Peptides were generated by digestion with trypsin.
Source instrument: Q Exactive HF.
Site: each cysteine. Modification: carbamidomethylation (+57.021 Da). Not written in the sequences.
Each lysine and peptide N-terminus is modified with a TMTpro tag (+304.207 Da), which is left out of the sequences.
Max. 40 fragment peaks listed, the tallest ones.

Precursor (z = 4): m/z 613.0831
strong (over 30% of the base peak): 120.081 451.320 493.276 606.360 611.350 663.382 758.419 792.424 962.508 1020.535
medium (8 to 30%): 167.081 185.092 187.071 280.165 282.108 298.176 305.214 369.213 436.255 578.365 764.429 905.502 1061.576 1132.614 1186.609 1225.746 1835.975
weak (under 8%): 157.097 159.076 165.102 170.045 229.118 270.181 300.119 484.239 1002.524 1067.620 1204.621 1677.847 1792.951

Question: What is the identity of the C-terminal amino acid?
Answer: Lysine, symbol K.

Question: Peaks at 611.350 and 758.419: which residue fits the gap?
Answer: It works out to 147.069, which fits phenylalanine (F) (residue mass 147.068).

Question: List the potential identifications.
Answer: MGIGELDPSIAVGFFCK
Reliability: very strong
Alternative assignments: none in contention

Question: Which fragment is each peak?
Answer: 120.081: imm. F; 611.350: y2; 792.424: b5; 1020.535: b7; 451.320: y1; 606.360: b3; 758.419: y3; 493.276: b2; 663.382: b4; 962.508: y5; 369.213: int PSIA; 905.502: b6; 187.071: int GE; 578.365: a3; 1061.576: y6; 185.092: int PS; 436.255: b1; 1186.609: b9-H2O; 280.165: int PSI-H2O; 298.176: int PSI; 1132.614: y7; 764.429: a5; 167.081: int PS-H2O; 282.108: int DPS-H2O; 305.214: tag ion; 1002.524: b7-H2O; 229.118: int LD; 1204.621: b9; 157.097: int VG; 300.119: int DPS; 159.076: int GE-CO

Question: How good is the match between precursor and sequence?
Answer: m/z (calc) = 613.0833; error = -0.4 ppm.

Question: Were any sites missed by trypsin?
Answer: Zero missed sites.

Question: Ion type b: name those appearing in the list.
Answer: b1, b2, b3, b4, b5, b6, b7 and b9.